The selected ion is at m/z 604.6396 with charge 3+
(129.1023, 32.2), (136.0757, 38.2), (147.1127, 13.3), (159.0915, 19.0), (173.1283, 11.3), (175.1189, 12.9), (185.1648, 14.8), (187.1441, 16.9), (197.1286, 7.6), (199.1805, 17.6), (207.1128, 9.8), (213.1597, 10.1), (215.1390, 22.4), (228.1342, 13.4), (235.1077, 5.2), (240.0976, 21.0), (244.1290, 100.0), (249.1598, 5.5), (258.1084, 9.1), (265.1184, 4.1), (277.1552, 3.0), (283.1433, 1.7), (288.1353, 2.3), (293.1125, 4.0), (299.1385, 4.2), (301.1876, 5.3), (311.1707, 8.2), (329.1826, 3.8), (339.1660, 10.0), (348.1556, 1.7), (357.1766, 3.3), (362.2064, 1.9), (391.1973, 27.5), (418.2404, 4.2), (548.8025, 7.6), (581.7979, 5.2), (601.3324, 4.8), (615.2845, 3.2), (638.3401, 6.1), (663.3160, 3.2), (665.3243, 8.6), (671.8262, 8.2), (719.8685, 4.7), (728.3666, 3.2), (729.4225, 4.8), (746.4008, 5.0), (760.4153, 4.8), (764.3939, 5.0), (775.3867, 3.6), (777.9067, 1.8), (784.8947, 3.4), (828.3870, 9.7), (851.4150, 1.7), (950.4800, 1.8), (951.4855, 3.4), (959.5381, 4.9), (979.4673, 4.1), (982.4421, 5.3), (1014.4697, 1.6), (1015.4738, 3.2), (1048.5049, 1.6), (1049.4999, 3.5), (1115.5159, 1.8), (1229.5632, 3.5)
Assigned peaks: 147.1127 y1, 665.3243 y6, 828.3870 y7, 1014.4697 y8, 1115.5159 y9, 1229.5632 y10, 615.2845 y10++, 671.8262 y11++, 728.3666 y12++, 777.9067 y13++, 258.1084 b2, 357.1766 b3, 129.1023 y1-H2O, 601.3324 y6-CH4SO, 764.3939 y7-CH4SO, 663.3160 y11-NH3++, 240.0976 b2-H2O, 339.1660 b3-H2O, 329.1826 a3, 136.0757 Imm-Y, 159.0915 Imm-W
Top hit: EQVIINTWYGGEM[+15.9949]KK (confident)
Mods: oxidation on M13; Chemical formula: C81H126N20O25S; Intensity explained: 34%; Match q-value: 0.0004; Order not fixed by the main ion series: E1-Q2, G10-K14

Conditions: Enzyme: trypsin. Instrument used: Q Exactive HF.